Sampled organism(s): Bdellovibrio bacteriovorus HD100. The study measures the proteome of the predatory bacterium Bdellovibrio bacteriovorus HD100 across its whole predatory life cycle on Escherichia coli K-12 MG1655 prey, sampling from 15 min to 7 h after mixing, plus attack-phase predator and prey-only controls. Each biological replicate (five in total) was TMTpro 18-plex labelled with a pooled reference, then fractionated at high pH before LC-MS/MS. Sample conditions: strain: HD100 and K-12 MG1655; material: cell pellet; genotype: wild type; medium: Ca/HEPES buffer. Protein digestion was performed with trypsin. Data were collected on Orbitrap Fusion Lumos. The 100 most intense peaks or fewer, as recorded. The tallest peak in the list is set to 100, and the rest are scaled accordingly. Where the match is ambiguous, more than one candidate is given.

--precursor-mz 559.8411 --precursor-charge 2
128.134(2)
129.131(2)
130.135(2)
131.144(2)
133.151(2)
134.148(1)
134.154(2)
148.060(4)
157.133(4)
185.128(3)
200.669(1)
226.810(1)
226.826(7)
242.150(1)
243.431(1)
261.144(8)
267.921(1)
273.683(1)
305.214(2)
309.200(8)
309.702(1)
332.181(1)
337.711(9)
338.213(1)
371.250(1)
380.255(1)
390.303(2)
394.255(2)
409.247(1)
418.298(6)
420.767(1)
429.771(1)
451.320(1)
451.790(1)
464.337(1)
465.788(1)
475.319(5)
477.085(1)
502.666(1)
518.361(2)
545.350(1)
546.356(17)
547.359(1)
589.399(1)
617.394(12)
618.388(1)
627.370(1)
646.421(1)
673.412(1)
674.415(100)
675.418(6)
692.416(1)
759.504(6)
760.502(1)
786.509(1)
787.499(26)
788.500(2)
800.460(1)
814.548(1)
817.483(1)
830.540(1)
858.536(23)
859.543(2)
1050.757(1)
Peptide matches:
1. (tmtpro)-LGAAGIAIE (high)
Molecular formula: C44[13C]7H88N10[15N]2O15 | Theoretical neutral mass: 1117.6668 Da | Matched intensity: 84% | Backbone bonds with an ion: 8 of 8 | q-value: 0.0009 | Protein: Lipoprotein (Bd2870, Q6MJB1) | Position in protein: 202-210 | Protein's organism: Bdellovibrio bacteriovorus | Precursor neutral mass: 1117.668 Da | Order not fixed by the main ion series: none
Assignments:
  128.134 reporter
  129.131 reporter
  130.135 reporter
  131.144 reporter
  133.151 reporter
  134.148 reporter
  134.154 reporter
  148.060 y1
  157.133 internal IA-CO
  185.128 internal IA
  242.150 internal AGI
  261.144 y2
  305.214 intact tag
  332.181 y3
  390.303 a1
  418.298 b1
  475.319 b2
  518.361 a3
  546.356 b3
  547.359 b3 M+1
  589.399 a4
  617.394 b4
  646.421 a5
  674.415 b5
  675.418 b5 M+1
  759.504 a6
  760.502 a6 M+1
  787.499 b6
  788.500 b6 M+1
  830.540 a7
  858.536 b7
  859.543 b7 M+1